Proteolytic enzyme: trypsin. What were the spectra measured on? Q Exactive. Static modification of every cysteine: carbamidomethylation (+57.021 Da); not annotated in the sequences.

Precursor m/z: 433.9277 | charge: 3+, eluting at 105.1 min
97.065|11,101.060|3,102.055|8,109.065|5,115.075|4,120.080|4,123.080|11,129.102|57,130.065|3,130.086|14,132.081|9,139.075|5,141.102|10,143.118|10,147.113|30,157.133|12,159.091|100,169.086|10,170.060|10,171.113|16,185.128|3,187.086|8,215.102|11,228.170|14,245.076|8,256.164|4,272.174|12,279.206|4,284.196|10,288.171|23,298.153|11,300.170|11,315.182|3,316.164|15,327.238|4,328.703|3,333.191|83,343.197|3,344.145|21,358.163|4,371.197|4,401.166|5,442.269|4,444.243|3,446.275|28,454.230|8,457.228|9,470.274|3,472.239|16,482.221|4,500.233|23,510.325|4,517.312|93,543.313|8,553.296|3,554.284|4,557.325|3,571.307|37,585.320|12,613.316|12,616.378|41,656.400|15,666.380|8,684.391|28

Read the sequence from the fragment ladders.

Precursor m/z 433.9277, charge 3+, neutral mass 1298.761 Da.

y series, reading in from the C-terminus, initial value water plus a proton (19.018):
y1 147.113: +128.095 = K
y2 333.191: +186.078 = W
y3 446.275: +113.084 = L/I
y4 517.312: +71.037 = A
y5 616.378: +99.066 = V
Subtract the last y ion from the whole peptide (MH+): 683.39 = a gap that this step does not resolve

b ladder as read from the N-terminus, with a proton (1.007) as the base:
b2 228.170: +227.163 = perhaps K + V (order unknown)
b3 327.238: +99.068 = V
b4 442.269: +115.031 = D
b5 571.307: +129.038 = E
b6 684.391: +113.084 = L/I

Sequence with mass gaps: {227.163}VDELVALWK. Mass does not tell L from I, so L stands for either.

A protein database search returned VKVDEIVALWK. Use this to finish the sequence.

- VK: calculated 227.163, observed 227.163
Calculated mass 1298.760 Da; observed 1298.761 Da.

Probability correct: 0.99
Ion assignments:
y1 147.113
y2 333.191
y3 446.275
y4 517.312
y5 616.378
b2 228.170
b3 327.238
b4 442.269
b5 571.307
b6 684.391
y1-H2O 129.102
y1-NH3 130.086
y2-H2O 315.182
y2-NH3 316.164
b5-H2O 553.296
b5-NH3 554.284
b6-H2O 666.380
a5 543.313
a6 656.400
int. VA-CO 143.118
int. AL-CO 157.133
int. VA 171.113
int. AL 185.128
int. VD 215.102
int. DE 245.076
int. LW-CO 272.174
int. IVA 284.196
int. LW 300.170
int. KVD 343.197
int. VDE 344.145
int. DEI 358.163
int. VDEI 457.228
int. VALW 470.274
int. KVDE 472.239
E immonium 102.055
W immonium 159.091